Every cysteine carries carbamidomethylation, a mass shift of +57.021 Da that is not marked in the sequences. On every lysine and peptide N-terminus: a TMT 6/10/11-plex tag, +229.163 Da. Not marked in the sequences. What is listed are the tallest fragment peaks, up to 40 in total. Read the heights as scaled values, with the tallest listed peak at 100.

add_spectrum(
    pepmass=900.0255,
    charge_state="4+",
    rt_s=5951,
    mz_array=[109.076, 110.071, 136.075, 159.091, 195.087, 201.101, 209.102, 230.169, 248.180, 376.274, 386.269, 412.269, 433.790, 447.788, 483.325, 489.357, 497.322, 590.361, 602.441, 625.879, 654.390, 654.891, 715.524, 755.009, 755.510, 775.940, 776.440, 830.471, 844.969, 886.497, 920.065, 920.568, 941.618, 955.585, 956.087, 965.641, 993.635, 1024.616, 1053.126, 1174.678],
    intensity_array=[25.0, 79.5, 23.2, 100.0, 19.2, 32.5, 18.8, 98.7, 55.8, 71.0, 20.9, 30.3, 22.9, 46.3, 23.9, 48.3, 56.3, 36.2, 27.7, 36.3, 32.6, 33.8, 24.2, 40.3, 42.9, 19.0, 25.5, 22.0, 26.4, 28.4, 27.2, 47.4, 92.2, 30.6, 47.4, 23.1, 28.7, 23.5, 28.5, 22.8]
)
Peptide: RIPVQAVWAGWGHASENPKLPELLLK
Confidence: very high, 99%
Modifications: only the fixed ones | Formula: C160[13C]12H273N40[15N]3O40 | Monoisotopic mass: 3596.0964 Da | Explained intensity: 78% | Protein's organism: Mus musculus | Order not fixed by the main ion series: I2-Q5, W11-G12, S15-N17, P18-L20, P21-E22
Labelled peaks: {"110.071": "immonium H", "159.091": "immonium W", "195.087": "int(GH)", "209.102": "int(HA)", "230.169": "tag ion", "376.274": "y1", "386.269": "b1", "412.269": "b5(2+)", "447.788": "b6(2+)", "489.357": "y2", "497.322": "b7(2+)", "590.361": "b8(2+)", "602.441": "y3", "625.879": "b9(2+)", "654.390": "b10(2+)", "654.891": "b10(2+) iso1", "715.524": "y4", "755.009": "y9(2+)", "755.510": "y9(2+) iso1", "775.940": "b12(2+)", "776.440": "b12(2+) iso1", "920.065": "y12(2+)", "920.568": "y12(2+) iso1", "941.618": "y6", "955.585": "y13(2+)", "956.087": "y13(2+) iso1", "965.641": "a7", "993.635": "b7"}

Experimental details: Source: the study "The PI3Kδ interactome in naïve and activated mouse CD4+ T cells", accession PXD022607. organism=Mus musculus. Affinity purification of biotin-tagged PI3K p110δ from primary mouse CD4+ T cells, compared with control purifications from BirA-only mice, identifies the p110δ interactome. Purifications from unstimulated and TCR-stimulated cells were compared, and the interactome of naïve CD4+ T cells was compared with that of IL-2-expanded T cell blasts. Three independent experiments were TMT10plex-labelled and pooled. Recorded for this sample: material: CD4+ T cell blasts; extract: streptavidin affinity purification; mixed: p110δ-AviTag vs control pull-down, unstimulated vs TCR-stimulated. Cleaved with trypsin. Run on Q Exactive Plus, fragmented with HCD.